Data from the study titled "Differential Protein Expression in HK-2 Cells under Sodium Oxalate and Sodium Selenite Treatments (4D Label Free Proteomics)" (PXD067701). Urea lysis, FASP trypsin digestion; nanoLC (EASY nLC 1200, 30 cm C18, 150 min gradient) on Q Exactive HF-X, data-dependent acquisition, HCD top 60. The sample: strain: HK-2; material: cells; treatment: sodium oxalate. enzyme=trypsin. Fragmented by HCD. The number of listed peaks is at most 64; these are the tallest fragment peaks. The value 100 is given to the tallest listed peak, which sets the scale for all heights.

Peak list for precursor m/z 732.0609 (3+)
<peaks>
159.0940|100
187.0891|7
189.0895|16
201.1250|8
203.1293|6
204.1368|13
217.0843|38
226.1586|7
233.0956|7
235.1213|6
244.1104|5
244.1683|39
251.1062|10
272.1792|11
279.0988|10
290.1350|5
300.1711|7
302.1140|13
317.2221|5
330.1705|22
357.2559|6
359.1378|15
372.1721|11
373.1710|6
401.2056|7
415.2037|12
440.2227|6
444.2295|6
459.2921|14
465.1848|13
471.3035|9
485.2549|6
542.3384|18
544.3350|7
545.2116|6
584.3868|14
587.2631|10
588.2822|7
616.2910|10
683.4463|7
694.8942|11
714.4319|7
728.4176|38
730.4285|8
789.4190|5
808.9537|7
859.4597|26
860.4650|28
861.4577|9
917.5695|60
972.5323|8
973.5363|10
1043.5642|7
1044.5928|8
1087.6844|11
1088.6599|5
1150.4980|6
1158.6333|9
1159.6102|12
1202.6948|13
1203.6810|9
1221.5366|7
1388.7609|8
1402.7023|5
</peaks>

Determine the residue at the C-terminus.
Lysine [K].

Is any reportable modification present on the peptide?
No modification to report.

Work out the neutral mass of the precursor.
(m/z − 1.00728) × 3 = 2193.161 Da.

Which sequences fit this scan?
YDWLDIWDGIPHVGPLIGK
Posterior probability: 99%

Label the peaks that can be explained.
159.09 → immonium W
204.14 → y2
251.11 → a2
279.10 → b2
317.22 → y3
359.14 → int(WDG)
415.20 → int(DWL)
459.29 → y9++
465.18 → b3
544.34 → y11++
584.39 → y6
683.45 → y7
694.89 → y13++
808.95 → y15++
917.57 → y9
1087.68 → y11
1202.69 → y12
1388.76 → y13